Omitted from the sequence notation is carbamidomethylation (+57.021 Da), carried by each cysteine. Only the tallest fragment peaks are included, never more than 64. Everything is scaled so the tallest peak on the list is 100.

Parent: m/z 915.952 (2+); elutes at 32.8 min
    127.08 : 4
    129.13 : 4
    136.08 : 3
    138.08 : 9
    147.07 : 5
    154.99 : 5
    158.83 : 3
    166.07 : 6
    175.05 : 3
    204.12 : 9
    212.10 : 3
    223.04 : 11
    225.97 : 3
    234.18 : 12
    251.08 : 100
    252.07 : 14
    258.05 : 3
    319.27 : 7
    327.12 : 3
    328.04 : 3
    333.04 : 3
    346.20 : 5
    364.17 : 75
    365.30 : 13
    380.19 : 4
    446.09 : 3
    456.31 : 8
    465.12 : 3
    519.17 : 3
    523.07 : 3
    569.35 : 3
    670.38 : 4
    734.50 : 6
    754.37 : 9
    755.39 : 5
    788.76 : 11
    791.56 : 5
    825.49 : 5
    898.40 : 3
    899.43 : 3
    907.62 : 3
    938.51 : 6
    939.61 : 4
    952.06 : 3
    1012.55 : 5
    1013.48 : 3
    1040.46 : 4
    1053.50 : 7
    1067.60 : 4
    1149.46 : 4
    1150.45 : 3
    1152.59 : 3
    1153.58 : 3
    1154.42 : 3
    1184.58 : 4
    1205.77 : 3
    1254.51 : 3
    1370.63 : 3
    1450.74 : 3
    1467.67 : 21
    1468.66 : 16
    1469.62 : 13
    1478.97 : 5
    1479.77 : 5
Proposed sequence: LHIPWGDNSNQLHGDK
Confidence in the match: very strong
Other candidates: none
Modified residues: none; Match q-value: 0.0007; Observed mass: 1829.889 Da
Assignments: 129.13 (y1-H2O+) | 147.07 (y1+) | 223.04 (a2+) | 234.18 (b2-NH3+) | 251.08 (b2+) | 319.27 (y3+) | 346.20 (b3-H2O+) | 364.17 (b3+) | 365.30 (b3+ M+1) | 456.31 (y4+) | 569.35 (y5+) | 734.50 (y13++) | 898.40 (y8+) | 1012.55 (y9+) | 1013.48 (y9+ M+1) | 1184.58 (y11+) | 1370.63 (y12+) | 1467.67 (y13+) | 1468.66 (y13+ M+1)

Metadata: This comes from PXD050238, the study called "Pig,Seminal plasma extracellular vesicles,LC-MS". The sample was obtained from Sus scrofa domesticus. Recorded for this sample: strain: Yorkshire; material: seminal plasma extracellular vesicles; extract: ultracentrifugation-isolated vesicles, urea lysis, FASP trypsin digest. The digest was prepared with trypsin. Fragmentation: HCD; instrument: Orbitrap Fusion. Expect fragment mass errors of up to 0.5 m/z.